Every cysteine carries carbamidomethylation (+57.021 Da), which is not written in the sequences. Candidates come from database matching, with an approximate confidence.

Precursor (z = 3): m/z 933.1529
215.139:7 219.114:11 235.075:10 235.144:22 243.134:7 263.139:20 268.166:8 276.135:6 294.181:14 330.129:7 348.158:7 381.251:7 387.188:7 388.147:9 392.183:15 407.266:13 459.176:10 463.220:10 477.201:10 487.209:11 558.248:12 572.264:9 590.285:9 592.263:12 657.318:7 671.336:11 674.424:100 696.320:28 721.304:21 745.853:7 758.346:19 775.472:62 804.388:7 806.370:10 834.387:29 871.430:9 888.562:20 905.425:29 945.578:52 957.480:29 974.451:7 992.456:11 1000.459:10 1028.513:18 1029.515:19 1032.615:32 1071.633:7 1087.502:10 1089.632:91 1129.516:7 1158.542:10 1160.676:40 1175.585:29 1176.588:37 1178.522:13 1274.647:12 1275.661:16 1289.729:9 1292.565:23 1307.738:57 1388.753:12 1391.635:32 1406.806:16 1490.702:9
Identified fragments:
mz,ion
294.181,y2 +FK
407.266,y3 +L
674.424,y6 +PGL
775.472,y7 +T
888.562,y8 +I
945.578,y9 +G
1032.615,y10 +S
1089.632,y11 +G
1160.676,y12 +A
1307.738,y13 +F
1406.806,y14 +V
263.139,b2 +VY
392.183,b3 +E
463.220,b4 +A
592.263,b5 +E
721.304,b6 +E
834.387,b7 +L
905.425,b8 +A
992.456,b9 +S
1178.522,b11 +GE
1292.565,b12 +N
1391.635,b13 +V
1490.702,b14 +V
1289.729,y13-H2O
974.451,b9-H2O
235.144,a2
215.139,int. IT
219.114,int. FA
243.134,int. EL
268.166,int. PGL
276.135,int. FAG
330.129,int. EAE
381.251,int. PGLL
388.147,int. SGEN
459.176,int. EAEE
Putative peptide: VYEAEELASGENVVFAGSGITPGLLFK
Match probability: 99%
Elemental formula: C128H197N29O41
Share of listed intensity explained: 68%
Cleavages seen: 21 of 26
Order taken from the database: V1-Y2, G10-E11, P22-L24, F26-K27

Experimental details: Proteins were subjected to digestion with trypsin. Mass spectrometer: Q Exactive. Fragmentation method: HCD.